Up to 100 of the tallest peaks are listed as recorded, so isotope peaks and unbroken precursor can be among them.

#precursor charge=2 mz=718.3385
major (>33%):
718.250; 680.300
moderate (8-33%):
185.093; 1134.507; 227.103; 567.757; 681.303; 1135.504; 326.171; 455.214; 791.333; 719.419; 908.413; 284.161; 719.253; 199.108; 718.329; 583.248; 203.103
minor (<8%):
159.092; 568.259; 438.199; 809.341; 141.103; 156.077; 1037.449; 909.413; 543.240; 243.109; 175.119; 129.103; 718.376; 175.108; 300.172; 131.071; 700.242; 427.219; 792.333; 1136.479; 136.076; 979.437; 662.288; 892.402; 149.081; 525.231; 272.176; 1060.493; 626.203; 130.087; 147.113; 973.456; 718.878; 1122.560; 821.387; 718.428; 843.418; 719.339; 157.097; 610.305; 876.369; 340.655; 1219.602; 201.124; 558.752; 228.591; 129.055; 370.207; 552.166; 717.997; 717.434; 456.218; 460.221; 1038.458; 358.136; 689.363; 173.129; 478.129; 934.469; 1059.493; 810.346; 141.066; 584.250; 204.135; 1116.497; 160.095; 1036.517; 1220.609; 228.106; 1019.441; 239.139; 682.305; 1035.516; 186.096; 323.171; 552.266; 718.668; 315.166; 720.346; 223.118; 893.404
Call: TTVPEVEPPQDSH
Reliability: 0.99
Modified residues: none
Formula: C61H94N16O24
Theoretical neutral mass: 1434.6627 Da
Explained intensity: 59%
Source protein: Peripherin (PRPH, P41219)
Precursor neutral mass: 1434.662 Da
Residues the ladder does not order: P9-Q10
Interpreted peaks: 156.077: y1 | 173.129: int TV-CO | 175.108: a2 | 185.093: b2-H2O | 186.096: b2-H2O 13C | 199.108: int PE-CO | 201.124: int TV | 203.103: b2 | 227.103: int PE | 228.106: int PE 13C | 243.109: y2 | 284.161: b3-H2O | 323.171: int PPQ | 326.171: int VPE | 340.655: y6++ | 358.136: y3 | 427.219: int TVPE | 438.199: int PPQD | 455.214: int PEVE | 456.218: int PEVE 13C | 525.231: int PPQDS | 552.266: int PEVEP | 558.752: y10-H2O++ | 567.757: y10++ | 568.259: y10++ 13C | 583.248: y5 | 584.250: y5 13C | 662.288: y6-H2O | 680.300: y6 | 681.303: y6 13C | 682.305: y6 13C2 | 791.333: y7-H2O | 792.333: y7-H2O 13C | 809.341: y7 | 810.346: y7 13C | 908.413: y8 | 909.413: y8 13C | 1019.441: y9-H2O | 1037.449: y9 | 1038.458: y9 13C | 1116.497: y10-H2O | 1134.507: y10 | 1135.504: y10 13C

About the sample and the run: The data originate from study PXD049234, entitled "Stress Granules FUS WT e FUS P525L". Species: Homo sapiens. The study characterises the protein content of stress granules in a neural human cell model carrying wild-type FUS or the ALS-linked FUS P525L mutant. Stress granules induced by arsenite were immunoprecipitated through GFP-tagged G3BP1, with beads-only controls, in triplicate. Sample conditions: material: stress granule immunoprecipitate; genotype: FUS P525L; treatment: anti-GFP pull-down (GFP-G3BP1); stress: sodium arsenite 0.5 mM. The peptides come from proteins digested with trypsin. Acquired on Orbitrap Exploris 480 with HCD.